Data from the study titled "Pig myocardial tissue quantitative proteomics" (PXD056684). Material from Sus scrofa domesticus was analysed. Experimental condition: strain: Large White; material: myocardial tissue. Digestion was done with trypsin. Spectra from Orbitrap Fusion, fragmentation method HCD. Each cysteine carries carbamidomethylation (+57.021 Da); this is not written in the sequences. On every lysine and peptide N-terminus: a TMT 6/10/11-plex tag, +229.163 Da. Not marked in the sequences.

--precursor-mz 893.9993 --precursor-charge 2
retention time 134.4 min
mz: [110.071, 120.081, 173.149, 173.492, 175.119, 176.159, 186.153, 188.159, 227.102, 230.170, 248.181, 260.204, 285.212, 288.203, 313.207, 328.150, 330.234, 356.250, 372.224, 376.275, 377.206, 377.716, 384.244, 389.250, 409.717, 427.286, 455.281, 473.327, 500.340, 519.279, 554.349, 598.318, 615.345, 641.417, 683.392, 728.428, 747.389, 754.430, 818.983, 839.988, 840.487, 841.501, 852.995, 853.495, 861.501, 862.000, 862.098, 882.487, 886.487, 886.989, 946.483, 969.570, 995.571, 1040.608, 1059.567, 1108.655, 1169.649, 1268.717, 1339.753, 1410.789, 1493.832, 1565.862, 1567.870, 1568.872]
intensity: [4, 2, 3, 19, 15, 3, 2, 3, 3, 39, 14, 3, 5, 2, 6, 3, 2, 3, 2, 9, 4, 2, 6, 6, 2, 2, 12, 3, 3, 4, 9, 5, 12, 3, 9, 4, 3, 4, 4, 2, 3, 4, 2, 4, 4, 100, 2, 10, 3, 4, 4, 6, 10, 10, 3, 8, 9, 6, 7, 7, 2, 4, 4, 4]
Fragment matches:
- 175.119: y1+ +R
- 288.203: y2+ +L
- 389.250: y3+ +T
- 615.345: y5+ +PE
- 728.428: y6+ +L
- 969.570: y8+ +QL
- 1040.608: y9+ +A
- 1169.649: y10+ +E
- 1268.717: y11+ +V
- 1339.753: y12+ +A
- 1410.789: y13+ +A
- 377.206: b1+ +M[+15.9949]
- 519.279: b3+ +AA
- 747.389: b5+ +VE
- 946.483: b7+ +AQ
- 1059.567: b8+ +L
- 372.224: y3-NH3+
- 598.318: y5-NH3+
- 384.244: b2-CH4SO+
- 455.281: b3-CH4SO+
- 554.349: b4-CH4SO+
- 683.392: b5-CH4SO+
- 754.430: b6-CH4SO+
- 882.487: b7-CH4SO+
- 995.571: b8-CH4SO+
- 1108.655: b9-CH4SO+
- 862.000: prec-CH4SO++
- 328.150: internal PET
- 230.170: cleaved tag
Potential peptides:
  M[+15.9949]AAVEAQLLPETLR [confident, 99%]
Theoretical neutral mass: 1785.9862 Da
Precursor mass error: -1.2 ppm
Explained intensity: 69%
Neutral mass: 1785.984 Da
Order not shown by the fragments: P10-E11